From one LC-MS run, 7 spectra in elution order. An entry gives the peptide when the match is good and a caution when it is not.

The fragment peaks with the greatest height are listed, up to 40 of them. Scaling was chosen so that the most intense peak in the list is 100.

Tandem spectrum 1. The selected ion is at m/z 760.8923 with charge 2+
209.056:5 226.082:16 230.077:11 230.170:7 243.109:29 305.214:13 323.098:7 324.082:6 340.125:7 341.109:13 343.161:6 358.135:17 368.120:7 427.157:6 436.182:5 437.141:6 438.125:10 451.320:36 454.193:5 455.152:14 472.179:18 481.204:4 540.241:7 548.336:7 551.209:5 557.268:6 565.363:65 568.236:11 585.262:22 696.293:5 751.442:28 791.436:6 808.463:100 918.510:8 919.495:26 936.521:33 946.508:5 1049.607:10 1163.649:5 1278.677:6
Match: NQDNLQGWNK[TMTpro] (prob. 99%)
Bonds covered: 8 of 9
Protein: UMP-CMP kinase (Cmpk1, Q4KM73)
Ions assigned: 808.463 (y4) | 565.363 (y2) | 451.320 (y1) | 936.521 (y5) | 243.109 (b2) | 751.442 (y3) | 919.495 (y5-NH3) | 585.262 (b5) | 472.179 (b4) | 358.135 (b3) | 226.082 (b2-NH3) | 455.152 (b4-NH3) | 341.109 (b3-NH3) | 305.214 (tag ion) | 568.236 (b5-NH3) | 230.077 (internal DN) | 1049.607 (y6) | 548.336 (y2-NH3) | 340.125 (b3-H2O) | 791.436 (y4-NH3) | 343.161 (internal DNL) | 557.268 (a5) | 1278.677 (y8) | 1163.649 (y7) | 696.293 (b6-NH3)

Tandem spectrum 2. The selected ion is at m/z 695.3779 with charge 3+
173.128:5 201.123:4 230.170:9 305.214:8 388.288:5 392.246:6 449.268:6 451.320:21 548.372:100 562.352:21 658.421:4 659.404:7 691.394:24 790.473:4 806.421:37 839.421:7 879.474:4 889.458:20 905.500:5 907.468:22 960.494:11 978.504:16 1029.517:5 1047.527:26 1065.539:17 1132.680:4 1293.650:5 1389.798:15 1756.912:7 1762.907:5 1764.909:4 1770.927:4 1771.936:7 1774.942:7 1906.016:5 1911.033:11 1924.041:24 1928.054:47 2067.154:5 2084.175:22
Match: [TMTpro]-SGLEDTASLDNQPK[TMTpro] as its M+1 isotope (prob. 99%)
Bonds covered: 12 of 13
Protein: Melanoma inhibitory activity protein 2 (Mia2, A0A8I5ZSK4)
Ions assigned: 548.372 (y2) | 806.421 (b5) | 1047.527 (b8-H2O) | 691.394 (b4) | 907.468 (b6) | 562.352 (b3) | 451.320 (y1) | 889.458 (b6-H2O) | 1065.539 (b8) | 978.504 (b7) | 960.494 (b7-H2O) | 305.214 (tag ion) | 659.404 (y3-NH3) | 392.246 (b1) | 449.268 (b2) | 1293.650 (b10) | 173.128 (internal SL-CO) | 905.500 (y5) | 658.421 (y3-H2O) | 201.123 (internal SL) | 790.473 (y4) | 879.474 (a6)

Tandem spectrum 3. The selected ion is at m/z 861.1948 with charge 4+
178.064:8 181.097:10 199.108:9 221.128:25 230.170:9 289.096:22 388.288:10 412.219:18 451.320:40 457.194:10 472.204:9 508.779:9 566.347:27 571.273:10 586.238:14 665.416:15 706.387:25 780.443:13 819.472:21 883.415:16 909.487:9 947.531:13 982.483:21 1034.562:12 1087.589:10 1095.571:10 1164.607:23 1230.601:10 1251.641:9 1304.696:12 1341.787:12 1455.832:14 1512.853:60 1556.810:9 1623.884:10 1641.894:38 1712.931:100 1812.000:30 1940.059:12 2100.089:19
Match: [TMTpro]-MVGGGLQSAQASVPTEEELSPTEEEQK[TMTpro] as its M+2 isotope (prob. 90%)
Bonds covered: 8 of 26
Protein: Tyrosine-protein phosphatase non-receptor type 1 (Ptpn1, P20417)
Ions assigned: 451.320 (y1) | 706.387 (b5) | 1164.607 (y7) | 819.472 (b6) | 586.238 (internal PTEEE) | 947.531 (b7) | 1034.562 (b8) | 1304.696 (b11) | 457.194 (internal PTEE) | 1087.589 (b9-H2O) | 1251.641 (y8)

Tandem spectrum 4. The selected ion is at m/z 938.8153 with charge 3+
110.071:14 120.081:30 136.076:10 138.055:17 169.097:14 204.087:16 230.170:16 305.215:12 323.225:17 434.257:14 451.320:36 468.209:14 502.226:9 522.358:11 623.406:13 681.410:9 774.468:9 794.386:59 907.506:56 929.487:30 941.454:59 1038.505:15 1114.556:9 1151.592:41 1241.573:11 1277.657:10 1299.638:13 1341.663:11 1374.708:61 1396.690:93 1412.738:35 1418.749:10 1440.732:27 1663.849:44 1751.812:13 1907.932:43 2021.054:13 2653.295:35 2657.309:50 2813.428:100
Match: [TMTpro]-ESGTDFPIPAVPPGTDPETEK[TMTpro] + a sodium ion in place of a proton (+21.982 Da) (site open) (prob. 90%)
Ions assigned: 1396.690 (y10) | 794.386 (b5) | 941.454 (b6) | 907.506 (y5) | 1663.849 (y13) | 1907.932 (b16) | 1151.592 (b8) | 451.320 (y1) | 120.081 (imm. F) | 1038.505 (b7) | 434.257 (b1) | 169.097 (internal PA) | 1299.638 (y9) | 2021.054 (y16) | 305.215 (tag ion) | 1418.749 (b11) | 681.410 (y3)

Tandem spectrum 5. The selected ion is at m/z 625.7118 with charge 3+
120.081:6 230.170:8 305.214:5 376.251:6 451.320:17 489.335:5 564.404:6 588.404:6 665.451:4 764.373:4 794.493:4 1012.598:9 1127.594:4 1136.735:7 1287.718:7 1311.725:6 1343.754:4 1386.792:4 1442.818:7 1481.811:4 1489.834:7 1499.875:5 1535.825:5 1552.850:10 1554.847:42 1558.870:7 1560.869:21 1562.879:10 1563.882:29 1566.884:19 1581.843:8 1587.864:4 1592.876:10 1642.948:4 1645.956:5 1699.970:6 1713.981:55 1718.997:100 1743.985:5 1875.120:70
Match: [TMTpro]-ALVFQPVTELK[TMTpro] and a sodium ion in place of a proton (+21.982 Da), position not fixed by the fragments (prob. 40%); or something else (prob. 60%)
Ions assigned: 1875.120 (parent) | 451.320 (y1) | 1012.598 (y6) | 1287.718 (y8) | 588.404 (b3) | 564.404 (y2) | 120.081 (imm. F) | 1311.725 (b9) | 376.251 (b1) | 305.214 (tag ion) | 1499.875 (y10) | 489.335 (b2) | 1386.792 (y9)

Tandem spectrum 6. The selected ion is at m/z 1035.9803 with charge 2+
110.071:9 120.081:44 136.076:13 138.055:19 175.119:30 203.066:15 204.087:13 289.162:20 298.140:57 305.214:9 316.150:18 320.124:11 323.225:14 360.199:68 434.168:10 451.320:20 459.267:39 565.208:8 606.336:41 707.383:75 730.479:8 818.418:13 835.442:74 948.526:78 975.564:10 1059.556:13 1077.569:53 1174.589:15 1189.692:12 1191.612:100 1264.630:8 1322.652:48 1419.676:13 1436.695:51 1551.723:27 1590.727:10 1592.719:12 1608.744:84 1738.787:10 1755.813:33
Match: DSIFGDNMNELQTFVANR (prob. 99%)
Bonds covered: 16 of 17
Protein: Glutamate receptor ionotropic, NMDA 2A (Grin2a, Q00959)
Ions assigned: 1191.612 (y10) | 1608.744 (y14) | 948.526 (y8) | 707.383 (y6) | 835.442 (y7) | 360.199 (y3) | 298.140 (b3-H2O) | 1077.569 (y9) | 1436.695 (y12) | 1322.652 (y11) | 120.081 (imm. F) | 606.336 (y5) | 459.267 (y4) | 1755.813 (y15) | 175.119 (y1) | 1551.723 (y13) | 289.162 (y2) | 316.150 (b3) | 203.066 (b2) | 1174.589 (y10-NH3) | 818.418 (y7-NH3) | 1419.676 (y12-NH3) | 1059.556 (y9-H2O) | 320.124 (internal FGD) | 434.168 (internal FGDN) | 1738.787 (y15-NH3) | 1590.727 (y14-H2O)

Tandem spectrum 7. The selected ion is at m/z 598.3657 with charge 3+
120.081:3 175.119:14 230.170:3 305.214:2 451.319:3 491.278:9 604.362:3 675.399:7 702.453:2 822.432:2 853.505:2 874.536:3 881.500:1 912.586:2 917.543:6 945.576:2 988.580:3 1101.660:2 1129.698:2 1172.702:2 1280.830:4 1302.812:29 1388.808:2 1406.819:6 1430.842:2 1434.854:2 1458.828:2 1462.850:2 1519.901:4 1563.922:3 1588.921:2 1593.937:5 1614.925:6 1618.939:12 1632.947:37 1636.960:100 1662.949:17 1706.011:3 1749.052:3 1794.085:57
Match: none found

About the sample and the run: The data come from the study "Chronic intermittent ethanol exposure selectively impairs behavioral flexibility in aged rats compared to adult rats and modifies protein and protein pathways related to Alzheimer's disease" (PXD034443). Derived from Rattus norvegicus. Sample conditions: material: hippocampus; time: young adult (8 weeks old at start); tmt mix: ethanol gavage and water gavage rats; fraction: 16. Proteolysis was carried out with trypsin. Instrument for these spectra: Q Exactive HF.